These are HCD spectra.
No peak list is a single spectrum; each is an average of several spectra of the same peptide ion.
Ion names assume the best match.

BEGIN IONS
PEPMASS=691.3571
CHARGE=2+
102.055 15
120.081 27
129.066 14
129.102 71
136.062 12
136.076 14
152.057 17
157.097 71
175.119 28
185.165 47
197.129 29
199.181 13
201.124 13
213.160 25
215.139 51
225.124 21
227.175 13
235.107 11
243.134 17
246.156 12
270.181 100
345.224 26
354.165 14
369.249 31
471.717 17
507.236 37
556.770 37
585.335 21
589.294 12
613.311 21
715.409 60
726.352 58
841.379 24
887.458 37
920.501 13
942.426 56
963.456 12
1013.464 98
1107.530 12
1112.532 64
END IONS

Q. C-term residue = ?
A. Residue: arginine (R).

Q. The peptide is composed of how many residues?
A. Peptide length = 12 residues.

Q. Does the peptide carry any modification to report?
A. Yes. Modification entry: carbamylation on the N-terminus.

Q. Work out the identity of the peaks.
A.
175.12 y1
246.16 y2
345.22 y3
589.29 y5
726.35 y6
841.38 y7
942.43 y8
471.72 y8^2
1013.46 y9
507.24 y9^2
1112.53 y10
556.77 y10^2
613.31 y11^2
157.10 b1
270.18 b2
369.25 b3
129.10 a1
185.17 int(IV-28)
213.16 int(IV)
102.06 imm(E)

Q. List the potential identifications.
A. (carb)-IIVATDHEDVAR, 99%

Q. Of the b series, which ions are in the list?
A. b1, b2 and b3.